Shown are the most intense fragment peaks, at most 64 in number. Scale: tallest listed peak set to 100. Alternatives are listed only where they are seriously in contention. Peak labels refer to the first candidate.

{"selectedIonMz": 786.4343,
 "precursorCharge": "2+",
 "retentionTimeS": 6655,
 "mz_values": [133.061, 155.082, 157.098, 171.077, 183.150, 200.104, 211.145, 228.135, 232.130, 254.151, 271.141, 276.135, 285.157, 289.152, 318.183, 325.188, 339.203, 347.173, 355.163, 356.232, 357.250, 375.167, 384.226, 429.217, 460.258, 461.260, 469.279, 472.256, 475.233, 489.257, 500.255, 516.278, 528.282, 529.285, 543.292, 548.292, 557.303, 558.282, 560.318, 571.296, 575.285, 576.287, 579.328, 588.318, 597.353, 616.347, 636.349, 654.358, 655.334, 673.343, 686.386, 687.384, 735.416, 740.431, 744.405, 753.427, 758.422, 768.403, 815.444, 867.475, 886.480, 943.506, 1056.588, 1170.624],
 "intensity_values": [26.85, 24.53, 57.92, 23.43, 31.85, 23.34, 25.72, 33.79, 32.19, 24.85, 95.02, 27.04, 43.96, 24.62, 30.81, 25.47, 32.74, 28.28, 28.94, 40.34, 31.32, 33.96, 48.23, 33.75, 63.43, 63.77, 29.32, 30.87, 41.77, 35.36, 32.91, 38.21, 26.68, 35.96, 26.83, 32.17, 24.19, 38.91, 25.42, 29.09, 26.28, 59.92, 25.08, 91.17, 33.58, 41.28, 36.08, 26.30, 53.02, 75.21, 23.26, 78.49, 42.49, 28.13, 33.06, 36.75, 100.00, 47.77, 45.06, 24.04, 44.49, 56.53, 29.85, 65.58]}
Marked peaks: 133.061 is y2 | 232.130 is y3 | 289.152 is y4 | 516.278 is y7 | 686.386 is y9 | 271.141 is b3 | 475.233 is b5 | 588.318 is b6 | 687.384 is b7 | 744.405 is b8 | 815.444 is b9 | 886.480 is b10 | 943.506 is b11 | 1056.588 is b12 | 1170.624 is b14 | 571.296 is b6-NH3 | 560.318 is a6 | 200.104 is internal GAA | 228.135 is internal VGA | 285.157 is internal GLGG | 318.183 is internal FGL | 347.173 is internal AQF
Putative peptide: AAQFGLVGAAGLGGLGVGG 0.99
Mods: none | Formula: C70H114N20O21 | Explained intensity: 37% | Backbone bonds with an ion: 13 of 18 | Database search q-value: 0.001 | Peptide ends: one end was not made by the enzyme | Stretches of unproven order: A1-Q3, F4-G5

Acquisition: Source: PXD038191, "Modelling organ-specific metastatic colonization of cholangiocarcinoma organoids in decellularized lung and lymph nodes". Taxon: Homo sapiens. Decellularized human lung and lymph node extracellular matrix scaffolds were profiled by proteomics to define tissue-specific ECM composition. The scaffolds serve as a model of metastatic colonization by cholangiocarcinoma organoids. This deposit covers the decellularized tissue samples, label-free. Conditions of this sample: material: decellularized lung tissue. For digestion, trypsin was used. The spectra come from Orbitrap Fusion Lumos, and fragmentation was by HCD.